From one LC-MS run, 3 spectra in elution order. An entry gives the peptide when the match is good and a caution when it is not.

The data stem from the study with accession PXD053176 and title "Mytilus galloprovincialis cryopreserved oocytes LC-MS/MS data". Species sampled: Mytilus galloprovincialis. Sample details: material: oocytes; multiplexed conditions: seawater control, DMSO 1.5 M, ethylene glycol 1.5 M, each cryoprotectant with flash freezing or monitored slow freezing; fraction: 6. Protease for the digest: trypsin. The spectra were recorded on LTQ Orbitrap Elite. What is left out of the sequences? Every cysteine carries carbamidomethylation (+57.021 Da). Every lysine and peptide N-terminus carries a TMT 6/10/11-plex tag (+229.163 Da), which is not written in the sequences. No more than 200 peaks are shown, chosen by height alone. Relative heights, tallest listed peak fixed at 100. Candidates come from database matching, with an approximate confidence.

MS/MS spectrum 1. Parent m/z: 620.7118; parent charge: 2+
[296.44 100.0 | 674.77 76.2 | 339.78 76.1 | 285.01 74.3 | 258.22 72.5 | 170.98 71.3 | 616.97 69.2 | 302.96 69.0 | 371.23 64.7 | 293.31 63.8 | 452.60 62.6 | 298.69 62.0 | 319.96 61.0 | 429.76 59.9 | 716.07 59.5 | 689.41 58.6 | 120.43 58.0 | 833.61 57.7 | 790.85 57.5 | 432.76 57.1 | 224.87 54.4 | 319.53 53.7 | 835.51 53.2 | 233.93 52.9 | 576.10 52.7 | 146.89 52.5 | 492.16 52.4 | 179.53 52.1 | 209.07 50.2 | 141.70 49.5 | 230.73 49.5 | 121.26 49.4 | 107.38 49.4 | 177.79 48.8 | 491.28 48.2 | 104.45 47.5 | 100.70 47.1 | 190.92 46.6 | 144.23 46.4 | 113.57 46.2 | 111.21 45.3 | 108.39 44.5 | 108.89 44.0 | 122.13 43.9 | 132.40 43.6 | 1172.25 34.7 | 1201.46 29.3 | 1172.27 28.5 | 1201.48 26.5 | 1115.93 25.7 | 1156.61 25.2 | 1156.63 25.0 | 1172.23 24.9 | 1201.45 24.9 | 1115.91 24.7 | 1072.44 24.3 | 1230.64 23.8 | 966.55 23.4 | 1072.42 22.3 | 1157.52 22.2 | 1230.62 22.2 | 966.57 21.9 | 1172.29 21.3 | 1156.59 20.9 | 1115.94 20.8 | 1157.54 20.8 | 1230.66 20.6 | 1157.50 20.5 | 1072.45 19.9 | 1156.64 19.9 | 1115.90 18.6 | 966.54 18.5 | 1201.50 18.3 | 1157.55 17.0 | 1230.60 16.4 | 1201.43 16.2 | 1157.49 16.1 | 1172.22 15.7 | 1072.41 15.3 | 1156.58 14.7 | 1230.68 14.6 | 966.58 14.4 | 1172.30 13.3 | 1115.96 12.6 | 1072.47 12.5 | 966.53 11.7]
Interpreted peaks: no ion series assigned
Peptide call: no peptide assigned

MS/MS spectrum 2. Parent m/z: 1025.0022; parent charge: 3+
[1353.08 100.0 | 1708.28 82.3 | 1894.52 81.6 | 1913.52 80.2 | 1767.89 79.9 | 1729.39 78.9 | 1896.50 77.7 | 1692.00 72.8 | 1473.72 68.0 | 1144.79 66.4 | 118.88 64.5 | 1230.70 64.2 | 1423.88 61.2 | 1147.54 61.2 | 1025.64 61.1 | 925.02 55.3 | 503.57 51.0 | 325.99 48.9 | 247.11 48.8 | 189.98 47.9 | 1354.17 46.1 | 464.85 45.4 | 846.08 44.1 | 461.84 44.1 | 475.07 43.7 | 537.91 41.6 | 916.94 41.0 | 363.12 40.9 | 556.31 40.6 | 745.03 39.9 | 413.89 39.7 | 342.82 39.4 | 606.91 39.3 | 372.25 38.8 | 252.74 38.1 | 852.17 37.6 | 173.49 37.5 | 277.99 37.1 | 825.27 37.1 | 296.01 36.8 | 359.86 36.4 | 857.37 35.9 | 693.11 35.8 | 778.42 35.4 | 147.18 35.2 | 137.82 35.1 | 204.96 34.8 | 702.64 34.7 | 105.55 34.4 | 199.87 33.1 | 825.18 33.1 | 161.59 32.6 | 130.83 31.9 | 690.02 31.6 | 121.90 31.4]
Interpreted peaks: no ion series assigned
Peptide call: unknown

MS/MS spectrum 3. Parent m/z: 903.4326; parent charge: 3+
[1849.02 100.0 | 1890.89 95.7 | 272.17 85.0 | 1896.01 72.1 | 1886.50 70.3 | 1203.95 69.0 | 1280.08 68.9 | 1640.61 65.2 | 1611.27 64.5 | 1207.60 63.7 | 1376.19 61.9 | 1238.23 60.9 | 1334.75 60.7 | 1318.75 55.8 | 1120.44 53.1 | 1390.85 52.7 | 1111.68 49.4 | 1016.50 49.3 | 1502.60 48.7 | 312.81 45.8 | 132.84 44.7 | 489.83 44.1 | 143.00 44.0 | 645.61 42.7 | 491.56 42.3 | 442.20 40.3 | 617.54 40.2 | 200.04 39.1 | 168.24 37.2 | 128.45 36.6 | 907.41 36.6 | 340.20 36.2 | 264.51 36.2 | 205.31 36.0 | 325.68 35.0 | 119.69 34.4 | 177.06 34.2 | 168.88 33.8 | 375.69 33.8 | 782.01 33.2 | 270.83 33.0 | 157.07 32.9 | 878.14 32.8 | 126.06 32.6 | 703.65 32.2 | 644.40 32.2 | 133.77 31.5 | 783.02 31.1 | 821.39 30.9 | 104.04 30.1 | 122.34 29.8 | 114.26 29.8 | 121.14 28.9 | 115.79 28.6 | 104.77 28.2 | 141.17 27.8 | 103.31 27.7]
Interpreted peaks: no ion series assigned
Peptide call: no peptide assigned